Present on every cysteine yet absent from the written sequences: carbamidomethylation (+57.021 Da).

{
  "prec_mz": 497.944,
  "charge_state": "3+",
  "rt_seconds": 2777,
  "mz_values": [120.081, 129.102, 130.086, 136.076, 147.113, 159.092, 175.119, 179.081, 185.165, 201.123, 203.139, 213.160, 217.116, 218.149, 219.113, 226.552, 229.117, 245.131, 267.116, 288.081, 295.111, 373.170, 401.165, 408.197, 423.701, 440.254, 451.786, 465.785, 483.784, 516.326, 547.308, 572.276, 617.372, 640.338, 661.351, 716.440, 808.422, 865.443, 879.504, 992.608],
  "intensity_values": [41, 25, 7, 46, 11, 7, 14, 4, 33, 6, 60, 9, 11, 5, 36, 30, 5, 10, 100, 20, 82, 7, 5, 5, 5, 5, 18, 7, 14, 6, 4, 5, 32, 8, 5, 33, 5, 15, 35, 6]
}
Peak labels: {"y1 +R": 175.119, "y4 +NVK": 516.326, "y5 +T": 617.372, "y6 +V": 716.440, "y7 +Y": 879.504, "y7²⁺": 440.254, "y11²⁺": 640.338, "b2 +IV": 213.160, "a2": 185.165, "internal GDD": 288.081, "internal GDDL": 401.165, "Y immonium": 136.076}
Candidates, best first:
1. IVGDDLYVTNVKR | 0.99
PTMs: none | Theoretical neutral mass: 1490.8093 Da | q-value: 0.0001 | Precursor neutral mass: 1490.810 Da | Specificity: one end was not made by the enzyme | Order taken from the database: I1-V2, G3-L6, N10-K12

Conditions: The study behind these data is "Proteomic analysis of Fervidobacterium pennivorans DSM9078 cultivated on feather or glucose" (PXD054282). This sample is of Fervidobacterium pennivorans DSM 9078 origin. Sample details: strain: DSM 9078; genome: CP003260. Cleavage enzyme: trypsin. The peptides were measured on Orbitrap Exploris 480.